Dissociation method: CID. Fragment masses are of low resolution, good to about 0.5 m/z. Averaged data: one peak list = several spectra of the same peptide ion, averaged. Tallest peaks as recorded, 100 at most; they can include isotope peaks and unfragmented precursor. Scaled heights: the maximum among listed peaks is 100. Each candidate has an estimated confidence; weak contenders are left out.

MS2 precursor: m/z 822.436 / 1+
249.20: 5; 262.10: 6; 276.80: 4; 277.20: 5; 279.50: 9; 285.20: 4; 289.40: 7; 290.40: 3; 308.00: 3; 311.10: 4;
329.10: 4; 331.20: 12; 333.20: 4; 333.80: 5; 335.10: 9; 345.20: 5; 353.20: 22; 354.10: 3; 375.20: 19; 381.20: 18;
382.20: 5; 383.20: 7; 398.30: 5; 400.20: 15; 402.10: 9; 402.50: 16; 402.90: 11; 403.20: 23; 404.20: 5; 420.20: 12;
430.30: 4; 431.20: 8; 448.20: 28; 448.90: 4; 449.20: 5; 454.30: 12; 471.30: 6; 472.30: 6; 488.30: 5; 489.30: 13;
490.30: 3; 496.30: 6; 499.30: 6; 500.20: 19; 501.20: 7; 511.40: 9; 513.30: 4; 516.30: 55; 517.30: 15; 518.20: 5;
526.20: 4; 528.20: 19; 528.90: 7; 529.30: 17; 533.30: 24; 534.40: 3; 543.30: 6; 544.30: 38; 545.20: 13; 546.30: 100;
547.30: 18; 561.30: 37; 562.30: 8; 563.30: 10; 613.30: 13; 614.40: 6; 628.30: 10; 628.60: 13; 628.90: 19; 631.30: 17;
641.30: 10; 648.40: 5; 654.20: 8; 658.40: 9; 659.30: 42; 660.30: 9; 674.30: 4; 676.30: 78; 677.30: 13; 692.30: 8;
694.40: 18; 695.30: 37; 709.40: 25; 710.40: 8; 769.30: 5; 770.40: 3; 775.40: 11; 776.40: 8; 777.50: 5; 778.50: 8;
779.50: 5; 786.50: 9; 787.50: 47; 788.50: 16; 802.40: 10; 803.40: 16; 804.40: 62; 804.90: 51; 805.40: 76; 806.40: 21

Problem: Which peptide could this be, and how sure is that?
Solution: {"LYGNLDK": 0.99}

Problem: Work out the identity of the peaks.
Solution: y3 +LDK = 375.20; y4 +N = 489.30; y5 +G = 546.30; y6 +Y = 709.40; b4 = 448.20; b5 +L = 561.30; b6 +D = 676.30; b5-17 = 544.30; b6-18 = 658.40; b6-17 = 659.30; a2 = 249.20; a4 = 420.20; a5 = 533.30; precursor-18 = 804.40; precursor-17 = 805.40; y4 iso1 = 490.30; b5-17 iso1 = 545.20; y5 iso1 = 547.30; b5 iso1 = 562.30; b6-17 iso1 = 660.30; b6 iso1 = 677.30; y6 iso1 = 710.40

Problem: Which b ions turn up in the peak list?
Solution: b4, b5 and b6.

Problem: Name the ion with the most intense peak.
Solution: That peak, m/z 546.30, is y5: the last 5 residues (GNLDK), charge 1+.

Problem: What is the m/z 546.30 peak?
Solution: Peak at m/z 546.30, assigned y5: the last 5 residues (GNLDK), charge 1+.